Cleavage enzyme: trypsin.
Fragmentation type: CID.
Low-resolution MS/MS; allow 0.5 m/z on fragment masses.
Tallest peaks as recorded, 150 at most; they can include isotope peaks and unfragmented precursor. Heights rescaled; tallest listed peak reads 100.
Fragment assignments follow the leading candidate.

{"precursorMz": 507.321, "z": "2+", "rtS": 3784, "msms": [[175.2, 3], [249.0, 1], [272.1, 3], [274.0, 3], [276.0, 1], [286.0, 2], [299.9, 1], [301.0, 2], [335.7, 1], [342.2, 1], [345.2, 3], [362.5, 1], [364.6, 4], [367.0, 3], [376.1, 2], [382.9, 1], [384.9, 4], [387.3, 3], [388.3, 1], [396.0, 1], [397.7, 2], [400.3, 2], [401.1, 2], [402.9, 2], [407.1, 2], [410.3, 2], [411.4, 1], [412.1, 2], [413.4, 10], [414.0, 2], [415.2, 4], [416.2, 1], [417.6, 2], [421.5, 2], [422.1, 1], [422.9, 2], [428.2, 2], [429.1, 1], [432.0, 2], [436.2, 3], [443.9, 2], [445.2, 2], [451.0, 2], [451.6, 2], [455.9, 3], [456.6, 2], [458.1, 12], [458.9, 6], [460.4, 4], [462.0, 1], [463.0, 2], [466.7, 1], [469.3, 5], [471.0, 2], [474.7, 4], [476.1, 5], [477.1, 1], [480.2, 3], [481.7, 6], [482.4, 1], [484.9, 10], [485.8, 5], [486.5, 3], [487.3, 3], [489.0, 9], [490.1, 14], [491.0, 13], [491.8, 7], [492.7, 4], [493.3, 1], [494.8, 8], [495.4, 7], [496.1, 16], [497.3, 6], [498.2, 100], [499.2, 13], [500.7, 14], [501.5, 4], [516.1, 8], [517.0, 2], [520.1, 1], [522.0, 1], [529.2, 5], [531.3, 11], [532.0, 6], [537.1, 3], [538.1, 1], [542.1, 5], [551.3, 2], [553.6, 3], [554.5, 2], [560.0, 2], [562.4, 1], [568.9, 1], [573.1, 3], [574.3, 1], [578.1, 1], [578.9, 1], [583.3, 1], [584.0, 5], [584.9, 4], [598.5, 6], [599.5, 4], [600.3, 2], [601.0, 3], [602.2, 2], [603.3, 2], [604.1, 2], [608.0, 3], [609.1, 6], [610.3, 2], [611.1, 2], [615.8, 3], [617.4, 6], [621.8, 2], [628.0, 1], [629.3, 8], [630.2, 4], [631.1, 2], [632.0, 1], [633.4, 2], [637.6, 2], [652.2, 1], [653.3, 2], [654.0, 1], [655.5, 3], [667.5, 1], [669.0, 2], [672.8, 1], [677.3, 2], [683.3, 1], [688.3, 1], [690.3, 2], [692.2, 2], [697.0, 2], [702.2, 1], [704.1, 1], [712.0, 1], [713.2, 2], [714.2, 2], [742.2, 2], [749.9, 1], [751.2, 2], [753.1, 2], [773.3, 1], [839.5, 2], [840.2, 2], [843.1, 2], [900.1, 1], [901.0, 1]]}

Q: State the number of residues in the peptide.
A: 9 amino acid residues.

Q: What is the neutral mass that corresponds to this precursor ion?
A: Subtract 1.00728 from the m/z and multiply the result by 2: 1012.627 Da.

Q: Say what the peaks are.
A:
272.1 → b3
274.0 → y2
367.0 → b4-H2O
387.3 → y3
413.4 → y7-H2O(2+)
480.2 → b5-H2O
516.1 → y4
517.0 → y4 isotope
629.3 → y5
630.2 → y5 isotope

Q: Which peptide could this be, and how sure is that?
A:
1. IGTLLELVR (95%)

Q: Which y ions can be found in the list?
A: y2, y3, y4 and y5.

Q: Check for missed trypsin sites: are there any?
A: There are none.

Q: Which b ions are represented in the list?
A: b3.

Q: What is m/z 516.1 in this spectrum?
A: At m/z 516.1: y4, corresponding to the last 4 residues (ELVR), charge 1+.